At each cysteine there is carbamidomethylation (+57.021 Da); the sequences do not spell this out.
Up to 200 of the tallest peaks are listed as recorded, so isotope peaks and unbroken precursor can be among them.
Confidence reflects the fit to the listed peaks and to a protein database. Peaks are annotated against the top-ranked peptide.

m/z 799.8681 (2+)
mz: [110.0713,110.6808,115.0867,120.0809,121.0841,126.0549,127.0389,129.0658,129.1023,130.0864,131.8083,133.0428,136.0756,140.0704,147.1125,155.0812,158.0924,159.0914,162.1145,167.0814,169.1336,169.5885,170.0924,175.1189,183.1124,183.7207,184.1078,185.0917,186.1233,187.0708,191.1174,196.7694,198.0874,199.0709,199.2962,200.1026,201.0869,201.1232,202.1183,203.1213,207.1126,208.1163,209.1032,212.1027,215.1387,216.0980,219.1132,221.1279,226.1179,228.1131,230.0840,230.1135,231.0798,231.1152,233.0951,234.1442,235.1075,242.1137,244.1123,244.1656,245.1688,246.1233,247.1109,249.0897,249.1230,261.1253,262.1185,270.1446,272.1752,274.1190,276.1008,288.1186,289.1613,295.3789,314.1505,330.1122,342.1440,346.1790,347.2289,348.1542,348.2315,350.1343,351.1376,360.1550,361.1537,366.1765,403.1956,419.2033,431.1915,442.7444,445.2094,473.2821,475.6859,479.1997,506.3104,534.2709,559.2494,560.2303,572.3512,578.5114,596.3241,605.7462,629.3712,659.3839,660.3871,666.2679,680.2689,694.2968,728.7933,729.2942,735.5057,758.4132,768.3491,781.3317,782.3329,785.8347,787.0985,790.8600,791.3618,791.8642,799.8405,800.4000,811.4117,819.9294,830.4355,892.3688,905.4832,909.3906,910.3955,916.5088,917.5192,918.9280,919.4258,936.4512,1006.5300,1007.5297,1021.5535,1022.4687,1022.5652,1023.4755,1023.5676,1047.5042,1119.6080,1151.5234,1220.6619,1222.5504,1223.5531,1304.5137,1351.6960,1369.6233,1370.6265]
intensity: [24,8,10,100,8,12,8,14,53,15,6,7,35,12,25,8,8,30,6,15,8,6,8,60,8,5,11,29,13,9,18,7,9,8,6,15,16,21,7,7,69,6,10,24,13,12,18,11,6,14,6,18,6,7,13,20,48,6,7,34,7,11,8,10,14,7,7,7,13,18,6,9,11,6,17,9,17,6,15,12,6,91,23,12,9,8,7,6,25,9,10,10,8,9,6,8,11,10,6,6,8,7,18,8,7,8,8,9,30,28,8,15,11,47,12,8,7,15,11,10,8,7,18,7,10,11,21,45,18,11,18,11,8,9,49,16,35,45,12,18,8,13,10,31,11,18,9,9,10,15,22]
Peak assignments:
120.0809	imm. F
121.0841	imm. F isotope
133.0428	imm. C(cam)
158.0924	y(1)-NH3
175.1189	y(1)
202.1183	a(2)
212.1027	b(2)-H2O
230.1135	b(2)
231.1152	b(2) isotope
348.1542	int(FAE)
360.1550	b(3)-NH3
361.1537	int(SCL)
431.1915	b(4)-NH3
534.2709	y(4)
559.2494	b(5)-H2O
560.2303	b(5)-NH3
694.2968	y(5)
781.3317	y(6)
782.3329	y(6) isotope
790.8600	prec-H2O²⁺
791.3618	prec-H2O²⁺ isotope
791.8642	prec-H2O²⁺ 2nd isotope
892.3688	y(7)-NH3
909.3906	y(7)
910.3955	y(7) isotope
1022.4687	y(8)
1023.4755	y(8) isotope
1151.5234	y(9)
1222.5504	y(10)
1223.5531	y(10) isotope
1369.6233	y(11)
1370.6265	y(11) isotope
Putative IDs:
- QTFAELQSCLMDR	almost certain
Modified residues: only the fixed ones | Share of listed intensity explained: 28% | Bonds covered: 9 of 12 | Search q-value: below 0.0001 | Protein match: Spermatogenesis-associated serine-rich protein 2 (spats2, A0A8P4GMV6) | Location: 260-272 | Organism: Dicentrarchus labrax | Precursor neutral mass: 1597.722 Da

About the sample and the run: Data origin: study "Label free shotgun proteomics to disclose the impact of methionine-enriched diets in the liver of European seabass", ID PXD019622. Taxon: Dicentrarchus labrax. The sample: material: liver; time: 85 days of feeding. Digestion: trypsin. MS/MS acquired on Q Exactive.